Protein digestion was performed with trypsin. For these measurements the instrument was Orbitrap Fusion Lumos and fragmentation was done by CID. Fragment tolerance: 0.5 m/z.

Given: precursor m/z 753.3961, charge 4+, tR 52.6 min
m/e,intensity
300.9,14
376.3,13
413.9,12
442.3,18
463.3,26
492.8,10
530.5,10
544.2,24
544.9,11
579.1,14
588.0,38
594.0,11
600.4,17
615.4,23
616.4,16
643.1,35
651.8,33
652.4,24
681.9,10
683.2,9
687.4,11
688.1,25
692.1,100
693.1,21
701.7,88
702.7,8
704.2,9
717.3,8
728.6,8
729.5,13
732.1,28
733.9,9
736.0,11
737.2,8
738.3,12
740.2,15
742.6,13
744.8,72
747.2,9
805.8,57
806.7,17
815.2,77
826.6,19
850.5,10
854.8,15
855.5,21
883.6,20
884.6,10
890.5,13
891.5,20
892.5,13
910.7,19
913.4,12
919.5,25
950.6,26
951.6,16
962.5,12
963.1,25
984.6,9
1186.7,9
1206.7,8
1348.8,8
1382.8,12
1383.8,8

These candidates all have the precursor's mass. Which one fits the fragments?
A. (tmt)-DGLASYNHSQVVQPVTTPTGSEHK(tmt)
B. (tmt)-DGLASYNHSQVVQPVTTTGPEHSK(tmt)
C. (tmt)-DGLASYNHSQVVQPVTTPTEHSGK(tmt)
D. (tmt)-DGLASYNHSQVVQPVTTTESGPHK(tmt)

Option: B; peptide: (tmt)-DGLASYNHSQVVQPVTTTGPEHSK(tmt).

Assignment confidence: 99%
What each peak is: y3++ (300.9), y1 (376.3), y5++ (413.9), y6++ (442.3), y2 (463.3), b9++ (588.0), y9++ (594.0), y3 (600.4), b10++ (651.8), y17+++ (688.1), y11++ (692.1), b11++ (701.7), y4 (729.5), y13++ (805.8), b13++ (815.2), y5 (826.6), b22+++ (850.5), y6 (883.6), y6 isotope (884.6), b15++ (913.4), b7 (950.6), b7 isotope (951.6), y16++ (962.5), y7 (984.6), y9 (1186.7), y11 (1382.8)